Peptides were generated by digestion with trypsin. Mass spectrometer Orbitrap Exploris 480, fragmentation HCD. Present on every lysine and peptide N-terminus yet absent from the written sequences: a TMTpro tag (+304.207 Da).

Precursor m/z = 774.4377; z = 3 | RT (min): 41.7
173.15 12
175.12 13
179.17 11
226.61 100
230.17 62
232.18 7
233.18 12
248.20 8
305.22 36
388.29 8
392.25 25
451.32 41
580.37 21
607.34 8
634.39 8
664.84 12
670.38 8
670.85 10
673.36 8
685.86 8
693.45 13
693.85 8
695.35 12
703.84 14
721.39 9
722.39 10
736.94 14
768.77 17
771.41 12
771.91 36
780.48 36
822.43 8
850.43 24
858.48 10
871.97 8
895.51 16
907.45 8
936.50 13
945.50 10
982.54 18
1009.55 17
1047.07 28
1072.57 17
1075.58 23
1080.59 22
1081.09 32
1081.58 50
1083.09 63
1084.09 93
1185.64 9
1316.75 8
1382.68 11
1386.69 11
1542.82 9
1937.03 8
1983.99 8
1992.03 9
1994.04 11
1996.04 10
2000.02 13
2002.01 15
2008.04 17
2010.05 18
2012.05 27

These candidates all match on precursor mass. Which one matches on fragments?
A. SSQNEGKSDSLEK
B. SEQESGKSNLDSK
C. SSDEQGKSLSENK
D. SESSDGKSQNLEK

It's A: SSQNEGKSDSLEK. The b and y ion matches total 13 for A, 3 for B, 2 for C and 5 for D.

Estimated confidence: 99%
Marked peaks:
305.22: intact tag
392.25: b1
451.32: y1
580.37: y2
607.34: b3
670.38: b7++
693.45: y3
721.39: b4
768.77: p-NH3+++
771.41: b9++
780.48: y4
822.43: a5
850.43: b5
895.51: y5
907.45: b6
982.54: y6